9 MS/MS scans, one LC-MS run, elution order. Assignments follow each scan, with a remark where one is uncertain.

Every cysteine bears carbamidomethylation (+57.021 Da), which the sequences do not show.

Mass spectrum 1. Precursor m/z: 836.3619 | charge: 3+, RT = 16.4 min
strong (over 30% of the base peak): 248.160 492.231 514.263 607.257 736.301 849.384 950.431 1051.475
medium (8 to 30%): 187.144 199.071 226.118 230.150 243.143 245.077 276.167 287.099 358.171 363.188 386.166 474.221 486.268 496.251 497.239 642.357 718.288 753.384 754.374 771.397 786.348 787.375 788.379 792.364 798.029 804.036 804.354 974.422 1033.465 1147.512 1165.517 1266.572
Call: KNDGVKES[Phospho]SESTNTTIEDEDTK, 0.40; or KNDGVKESS[Phospho]ESTNTTIEDEDTK, 0.30; or KNDGVKESSES[Phospho]TNTTIEDEDTK, 0.25
Marked peaks, assuming the first: 226.118 = b2-17, 230.150 = y2-18, 243.143 = b2, 245.077 = internal-ED, 248.160 = y2, 287.099 = internal-NDG, 358.171 = b3, 363.188 = y3, 386.166 = internal-NDGV, 474.221 = y4-18, 486.268 = a5, 492.231 = y4, 496.251 = b5-18, 497.239 = b5-17, 514.263 = b5, 607.257 = y5, 642.357 = b6, 718.288 = y6-18, 736.301 = y6, 753.384 = b7-18, 754.374 = b7-17, 771.397 = b7, 849.384 = y7, 950.431 = y8, 1033.465 = y9-18, 1051.475 = y9, 1147.512 = y10-18, 1165.517 = y10, 1266.572 = y11

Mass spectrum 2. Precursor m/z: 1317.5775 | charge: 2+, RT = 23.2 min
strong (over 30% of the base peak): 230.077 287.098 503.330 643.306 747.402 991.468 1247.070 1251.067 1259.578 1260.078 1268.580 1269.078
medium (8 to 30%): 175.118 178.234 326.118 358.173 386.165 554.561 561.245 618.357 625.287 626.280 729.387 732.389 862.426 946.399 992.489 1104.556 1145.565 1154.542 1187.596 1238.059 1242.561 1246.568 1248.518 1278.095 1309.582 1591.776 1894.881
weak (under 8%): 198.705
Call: NDGVKESSESTNTT[Phospho]IEDEDTKVR, 0.50; or NDGVKESSES[Phospho]TNTTIEDEDTKVR, 0.15; or NDGVKESSESTNT[Phospho]TIEDEDTKVR, 0.15; or NDGVKESSEST[Phospho]NTTIEDEDTKVR, 0.10
Marked peaks, assuming the first: 175.118 = y1, 230.077 = b2, 287.098 = b3, 358.173 = a4, 386.165 = b4, 503.330 = y4, 618.357 = y5, 625.287 = b6-18, 626.280 = b6-17, 643.306 = b6, 729.387 = y6-18, 747.402 = y6, 862.426 = y7, 946.399 = b9, 991.468 = y8, 1104.556 = y9, 1187.596 = y10-98, 1248.518 = b12, 1268.580 = precursor-98^2, 1269.078 = precursor-98^2+i

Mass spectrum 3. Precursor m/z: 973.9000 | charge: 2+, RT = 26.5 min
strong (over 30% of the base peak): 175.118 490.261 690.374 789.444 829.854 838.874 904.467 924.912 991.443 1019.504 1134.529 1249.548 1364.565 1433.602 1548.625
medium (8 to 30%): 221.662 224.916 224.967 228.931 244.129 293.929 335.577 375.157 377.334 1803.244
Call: TAKDS[Phospho]DDDDDVTVTVDR, 0.99
Mods: phosphorylation on S5
Order taken from the database: T1-S5, T12-V13, T14-D16
Marked peaks: 175.118 = y1, 244.129 = internal-KD, 490.261 = y4, 690.374 = y6, 789.444 = y7, 904.467 = y8, 924.912 = precursor-98^2, 1019.504 = y9, 1134.529 = y10, 1249.548 = y11, 1364.565 = y12, 1433.602 = y13-98, 1548.625 = y14-98

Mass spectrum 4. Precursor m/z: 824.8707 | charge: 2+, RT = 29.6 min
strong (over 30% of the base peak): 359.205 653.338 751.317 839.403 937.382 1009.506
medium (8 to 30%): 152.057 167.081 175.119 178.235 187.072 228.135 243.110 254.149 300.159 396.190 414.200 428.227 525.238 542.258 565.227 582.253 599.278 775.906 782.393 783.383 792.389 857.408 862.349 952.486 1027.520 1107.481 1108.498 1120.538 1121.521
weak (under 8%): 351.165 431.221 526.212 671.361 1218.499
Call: ADLNQGIGEPQS[Phospho]PSR, 0.98
Mods: phosphorylation on S12
Order taken from the database: A1-D2, G8-E9, P10-S12, P13-S14
Marked peaks: 175.119 = y1, 187.072 = b2, 228.135 = internal-LN, 243.110 = internal-NQ, 300.159 = b3, 359.205 = y3, 396.190 = b4-18, 414.200 = b4, 428.227 = y4-98, 542.258 = b5, 582.253 = b6-17, 599.278 = b6, 653.338 = y6-98, 751.317 = y6, 839.403 = y8-98, 862.349 = y7-18, 937.382 = y8, 952.486 = y9-98, 1009.506 = y10-98, 1107.481 = y10

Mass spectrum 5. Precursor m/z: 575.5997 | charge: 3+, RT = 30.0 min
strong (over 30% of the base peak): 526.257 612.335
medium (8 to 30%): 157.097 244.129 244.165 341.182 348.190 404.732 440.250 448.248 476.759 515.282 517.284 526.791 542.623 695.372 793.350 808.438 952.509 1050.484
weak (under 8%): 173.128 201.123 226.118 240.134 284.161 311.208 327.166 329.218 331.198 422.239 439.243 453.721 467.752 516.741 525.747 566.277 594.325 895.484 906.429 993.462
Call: APGNGDGGSTSETPQPPR, 0.60; or something else, 0.40
Marked peaks: 226.118 = b3, 348.190 = y6^2, 594.325 = y5, 695.372 = y6

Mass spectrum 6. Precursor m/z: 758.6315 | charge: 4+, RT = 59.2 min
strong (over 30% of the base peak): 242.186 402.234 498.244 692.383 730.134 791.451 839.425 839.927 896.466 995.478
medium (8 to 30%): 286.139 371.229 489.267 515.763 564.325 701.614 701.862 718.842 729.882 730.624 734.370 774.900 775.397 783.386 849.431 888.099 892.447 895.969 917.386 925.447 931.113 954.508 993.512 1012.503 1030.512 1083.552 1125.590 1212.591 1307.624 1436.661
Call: LKEGLDISHLQGQEELLSS[Phospho]QEKSPGTK, 0.45; or LKEGLDISHLQGQEELLS[Phospho]SQEKSPGTK, 0.30; or LKEGLDISHLQGQEELLSSQEKS[Phospho]PGTK, 0.10
Marked peaks, assuming the first: 242.186 = b2, 286.139 = internal-GLD, 371.229 = b3, 402.234 = y4, 489.267 = y5, 515.763 = y10-98^2, 774.900 = b14^2, 775.397 = b14^2+i, 839.425 = b15^2, 839.927 = b15^2+i, 895.969 = b16^2, 896.466 = b16^2+i, 1030.512 = y10-98

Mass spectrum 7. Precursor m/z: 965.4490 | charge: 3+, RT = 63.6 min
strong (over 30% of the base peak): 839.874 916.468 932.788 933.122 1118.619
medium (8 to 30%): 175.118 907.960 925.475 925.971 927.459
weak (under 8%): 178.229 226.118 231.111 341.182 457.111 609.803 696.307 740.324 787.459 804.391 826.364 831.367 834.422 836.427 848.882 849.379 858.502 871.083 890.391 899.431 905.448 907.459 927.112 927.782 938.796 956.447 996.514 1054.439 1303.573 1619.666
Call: KGYFEDRRPS[Phospho]ANCDPYAVTEAIVR, 0.90
Mods: phosphorylation on S10
Order taken from the database: K1-D6, R7-D14, P15-Y16, V18-V23
Marked peaks: 175.118 = y1, 609.803 = b10-98^2, 740.324 = b6, 787.459 = y7, 839.874 = b14-98^2, 858.502 = y8, 932.788 = precursor-98^3, 933.122 = precursor-98^3+i, 1054.439 = b17^2, 1118.619 = y10

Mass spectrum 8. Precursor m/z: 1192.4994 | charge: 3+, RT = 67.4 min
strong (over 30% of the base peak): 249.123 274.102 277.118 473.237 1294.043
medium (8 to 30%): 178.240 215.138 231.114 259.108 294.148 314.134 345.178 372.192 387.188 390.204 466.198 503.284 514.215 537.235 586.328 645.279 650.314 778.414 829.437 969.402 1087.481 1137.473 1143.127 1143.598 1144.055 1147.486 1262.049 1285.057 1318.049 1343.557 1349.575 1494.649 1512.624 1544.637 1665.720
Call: EFITGDVEPTDAESAWHS[Phospho]ENEEEDKLAGDM[Oxidation]K, 0.50; or EFITGDVEPTDAES[Phospho]AWHSENEEEDKLAGDM[Oxidation]K, 0.30; or EFITGDVEPT[Phospho]DAESAWHSENEEEDKLAGDM[Oxidation]K, 0.05
Marked peaks, assuming the first: 215.138 = internal-IT, 249.123 = a2, 259.108 = b2-18, 274.102 = internal-TGD, 277.118 = b2, 294.148 = y2, 314.134 = internal-PTD, 345.178 = y3-64, 372.192 = b3-18, 387.188 = internal-ITGD, 390.204 = b3, 466.198 = y4, 473.237 = b4-18, 514.215 = internal-PTDAE, 537.235 = y5, 650.314 = y6, 778.414 = y7, 829.437 = y8-64, 1137.473 = y20-98^2, 1294.043 = y23-98^2, 1544.637 = y28-98^2

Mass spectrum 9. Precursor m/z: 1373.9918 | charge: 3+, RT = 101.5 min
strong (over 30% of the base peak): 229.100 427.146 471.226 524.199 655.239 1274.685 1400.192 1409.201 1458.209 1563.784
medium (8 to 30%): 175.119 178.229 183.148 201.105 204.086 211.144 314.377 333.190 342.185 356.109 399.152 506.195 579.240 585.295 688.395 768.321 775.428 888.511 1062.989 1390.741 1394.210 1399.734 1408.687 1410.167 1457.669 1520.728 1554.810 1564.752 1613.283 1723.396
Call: [Gln->pyro-Glu]-QEDAPMIEPLVPEETKQS[Phospho]SGEKLMDGSEILSLLESAR, 0.35; or [Gln->pyro-Glu]-QEDAPMIEPLVPEETKQSS[Phospho]GEKLMDGSEILSLLESAR, 0.35; or [Gln->pyro-Glu]-QEDAPMIEPLVPEET[Phospho]KQSSGEKLMDGSEILSLLESAR, 0.15; or something else, 0.15
Marked peaks, assuming the first: 175.119 = y1, 183.148 = internal-PL-28, 201.105 = internal-PM-28, 211.144 = internal-PL, 229.100 = internal-PM, 333.190 = y3, 342.185 = internal-PMI, 356.109 = b3, 399.152 = a4, 427.146 = b4, 471.226 = internal-PMIE, 506.195 = b5-18, 524.199 = b5, 655.239 = b6, 688.395 = y6, 768.321 = b7, 775.428 = y7, 888.511 = y8, 1274.685 = y12, 1408.687 = y26-98^2, 1409.201 = y26-98^2+i, 1457.669 = y26^2, 1563.784 = y28^2

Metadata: Sample organism: Mus musculus. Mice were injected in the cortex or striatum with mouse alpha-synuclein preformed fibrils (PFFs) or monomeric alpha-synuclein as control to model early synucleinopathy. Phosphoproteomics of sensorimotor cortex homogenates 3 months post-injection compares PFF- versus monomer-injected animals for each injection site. Conditions of this sample: strain: C57; material: sensorimotor cortex homogenate; treatment: alpha-synuclein preformed fibrils; time: 3 months post-injection; extract: phosphopeptide enrichment (PolyMAC). The protease here was trypsin. How were the spectra acquired? On Orbitrap Fusion Lumos, using HCD.